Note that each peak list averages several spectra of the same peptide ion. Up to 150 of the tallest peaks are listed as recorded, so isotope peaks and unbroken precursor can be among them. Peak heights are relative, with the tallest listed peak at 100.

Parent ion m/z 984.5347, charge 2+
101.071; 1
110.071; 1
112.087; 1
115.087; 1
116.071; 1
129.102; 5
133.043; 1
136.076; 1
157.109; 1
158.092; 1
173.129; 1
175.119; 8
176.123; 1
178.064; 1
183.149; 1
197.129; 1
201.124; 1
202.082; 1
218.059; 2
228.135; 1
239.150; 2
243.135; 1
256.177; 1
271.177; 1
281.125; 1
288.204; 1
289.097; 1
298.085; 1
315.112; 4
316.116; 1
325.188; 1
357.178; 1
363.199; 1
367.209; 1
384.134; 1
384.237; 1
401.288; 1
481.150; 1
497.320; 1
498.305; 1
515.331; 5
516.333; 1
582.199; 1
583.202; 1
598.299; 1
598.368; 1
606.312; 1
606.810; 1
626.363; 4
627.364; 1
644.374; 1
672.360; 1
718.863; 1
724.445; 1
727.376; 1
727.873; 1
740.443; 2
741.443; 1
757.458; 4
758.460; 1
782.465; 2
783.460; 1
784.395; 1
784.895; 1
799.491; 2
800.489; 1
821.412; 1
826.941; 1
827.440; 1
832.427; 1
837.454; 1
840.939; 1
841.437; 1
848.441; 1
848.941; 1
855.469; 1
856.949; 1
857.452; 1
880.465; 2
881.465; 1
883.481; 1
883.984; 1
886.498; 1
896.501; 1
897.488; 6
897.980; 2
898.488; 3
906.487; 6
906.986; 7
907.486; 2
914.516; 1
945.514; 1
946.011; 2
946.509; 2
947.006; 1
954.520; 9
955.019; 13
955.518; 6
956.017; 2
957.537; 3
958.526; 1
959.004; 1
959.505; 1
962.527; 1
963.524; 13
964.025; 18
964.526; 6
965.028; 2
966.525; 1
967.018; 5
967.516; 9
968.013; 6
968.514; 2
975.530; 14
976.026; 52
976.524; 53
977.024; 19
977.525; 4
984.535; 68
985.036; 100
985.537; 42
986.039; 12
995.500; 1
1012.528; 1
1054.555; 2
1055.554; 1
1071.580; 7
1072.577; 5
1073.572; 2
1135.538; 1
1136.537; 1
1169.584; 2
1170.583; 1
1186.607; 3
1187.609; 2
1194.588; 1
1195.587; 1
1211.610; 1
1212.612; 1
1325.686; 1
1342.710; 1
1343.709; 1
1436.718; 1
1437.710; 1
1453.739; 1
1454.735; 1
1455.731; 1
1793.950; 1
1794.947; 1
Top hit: VRQLERDNAELENLIR (99%)
PTMs: none
Molecular formula: C82H142N28O28
Cleavages seen: 14 of 15
Residues the ladder does not order: V1-R2
Labelled peaks: y(1) +R at 175.119, y(2) +I at 288.204, y(3) +L at 401.288, y(4) +N at 515.331, y(5) +E at 644.374, y(6) +L at 757.458, y(7) +E at 886.498, y(8) +A at 957.537, y(9) +N at 1071.580, y(10) +D at 1186.607, y(11) +R at 1342.710, y(14)(2+) +QLE at 856.949, b(2) +VR at 256.177, b(3) +Q at 384.237, b(4) +L at 497.320, b(5) +E at 626.363, b(6) +R at 782.465, b(7) +D at 897.488, b(10) +NAE at 1211.610, b(10)(2+) at 606.312, b(12) +LE at 1453.739, b(12)(2+) at 727.376, b(13)(2+) +N at 784.395, b(14)(2+) +L at 840.939, b(15) +I at 1793.950, y(1)-H2O at 157.109, y(1)-NH3 at 158.092, y(2)-NH3 at 271.177, y(4)-NH3 at 498.305, y(9)-NH3 at 1054.555, y(10)-NH3 at 1169.584, y(11)-NH3 at 1325.686, y(12)-NH3 at 1454.735, y(14)-NH3(2+) at 848.441, b(2)-NH3 at 239.150, b(3)-NH3 at 367.209, b(7)-NH3 at 880.465, b(10)-NH3 at 1194.588, b(12)-NH3 at 1436.718, b(12)-NH3(2+) at 718.863, b(14)-NH3(2+) at 832.427, a(5) at 598.368, precursor-H2O(2+) at 975.530, precursor-NH3(2+) at 976.026, precursor(2+) at 984.535, int(NL) at 228.135, int(LE) at 243.135, int(LEN) at 357.178, Q immonium at 101.071, R-NH3 immonium at 112.087, y(1) M+1 at 176.123, y(4) M+1 at 516.333, b(10)(2+) M+1 at 606.810, b(5) M+1 at 627.364, b(12)(2+) M+1 at 727.873, y(6) M+1 at 758.460, b(6) M+1 at 783.460, b(13)(2+) M+1 at 784.895, b(14)(2+) M+1 at 841.437, y(14)-NH3(2+) M+1 at 848.941, y(14)(2+) M+1 at 857.452, b(7)-NH3 M+1 at 881.465, b(7) M+1 at 898.488, y(8) M+1 at 958.526, precursor-NH3(2+) M+1 at 976.524, precursor-NH3(2+) M+2 at 977.024, precursor-NH3(2+) M+3 at 977.525, precursor(2+) M+1 at 985.036, precursor(2+) M+2 at 985.537, precursor(2+) M+3 at 986.039, y(9)-NH3 M+1 at 1055.554, y(9) M+1 at 1072.577, y(9) M+2 at 1073.572, y(10)-NH3 M+1 at 1170.583, y(10) M+1 at 1187.609, b(10)-NH3 M+1 at 1195.587, b(10) M+1 at 1212.612, y(11) M+1 at 1343.709, b(12)-NH3 M+1 at 1437.710, y(12)-NH3 M+1 at 1455.731, b(15) M+1 at 1794.947

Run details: Biological source: Homo sapiens. The technique used to fragment the peptides was HCD.